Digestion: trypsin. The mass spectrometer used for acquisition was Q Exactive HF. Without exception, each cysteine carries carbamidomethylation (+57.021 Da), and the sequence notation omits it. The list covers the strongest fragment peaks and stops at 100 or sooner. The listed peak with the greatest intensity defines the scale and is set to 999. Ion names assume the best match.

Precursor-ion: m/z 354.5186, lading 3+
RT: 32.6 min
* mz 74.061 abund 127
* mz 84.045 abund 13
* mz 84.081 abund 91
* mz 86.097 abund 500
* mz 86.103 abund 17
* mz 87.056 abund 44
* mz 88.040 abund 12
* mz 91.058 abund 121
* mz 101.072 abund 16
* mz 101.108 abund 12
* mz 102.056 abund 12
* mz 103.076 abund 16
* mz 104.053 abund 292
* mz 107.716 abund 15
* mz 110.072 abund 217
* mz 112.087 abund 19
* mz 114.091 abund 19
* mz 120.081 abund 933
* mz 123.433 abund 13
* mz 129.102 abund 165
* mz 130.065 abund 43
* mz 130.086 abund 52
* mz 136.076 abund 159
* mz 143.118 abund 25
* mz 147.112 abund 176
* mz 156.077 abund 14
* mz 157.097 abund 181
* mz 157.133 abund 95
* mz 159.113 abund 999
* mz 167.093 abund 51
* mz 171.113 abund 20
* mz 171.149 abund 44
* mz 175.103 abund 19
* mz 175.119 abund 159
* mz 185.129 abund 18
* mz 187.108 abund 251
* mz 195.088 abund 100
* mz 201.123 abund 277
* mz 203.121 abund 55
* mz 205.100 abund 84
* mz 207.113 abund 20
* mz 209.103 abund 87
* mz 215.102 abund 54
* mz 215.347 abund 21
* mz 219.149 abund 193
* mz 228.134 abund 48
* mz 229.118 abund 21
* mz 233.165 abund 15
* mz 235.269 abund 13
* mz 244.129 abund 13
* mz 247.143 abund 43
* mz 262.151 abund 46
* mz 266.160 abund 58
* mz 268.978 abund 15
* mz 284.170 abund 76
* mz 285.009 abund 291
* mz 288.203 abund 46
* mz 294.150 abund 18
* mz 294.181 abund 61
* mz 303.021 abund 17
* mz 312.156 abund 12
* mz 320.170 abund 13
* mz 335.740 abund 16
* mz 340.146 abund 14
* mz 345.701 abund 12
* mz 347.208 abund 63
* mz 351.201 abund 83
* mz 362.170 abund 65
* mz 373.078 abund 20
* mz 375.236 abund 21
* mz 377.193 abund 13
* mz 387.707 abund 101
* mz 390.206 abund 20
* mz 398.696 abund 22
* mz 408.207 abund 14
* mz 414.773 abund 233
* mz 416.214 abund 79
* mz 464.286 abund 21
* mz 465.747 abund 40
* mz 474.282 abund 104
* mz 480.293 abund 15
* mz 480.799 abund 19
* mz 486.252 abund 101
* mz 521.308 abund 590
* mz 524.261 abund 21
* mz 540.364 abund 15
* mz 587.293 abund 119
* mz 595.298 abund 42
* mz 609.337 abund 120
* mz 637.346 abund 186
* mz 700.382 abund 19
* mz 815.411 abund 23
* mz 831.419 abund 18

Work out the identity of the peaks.
y1+ = 147.112 | y1++ = 74.061 | y2+ = 284.170 | y4+ = 486.252 | y5+ = 587.293 | y5++ = 294.150 | y6+ = 700.382 | y7+ = 815.411 | y7++ = 408.207 | b2+ = 247.143 | b3+ = 362.170 | y1-H2O+ = 129.102 | y1-NH3+ = 130.086 | y2-H2O+ = 266.160 | a2+ = 219.149 | MAH internal = 340.146 | imm K-NH3 = 84.081 | imm L/I = 86.097 | imm D = 88.040 | imm K = 101.108 | imm M = 104.053 | imm H = 110.072 | imm F = 120.081

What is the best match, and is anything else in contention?
1. FVDLTMAHK (prob. 95%)

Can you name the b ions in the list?
b2 and b3.

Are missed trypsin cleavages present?
None were missed.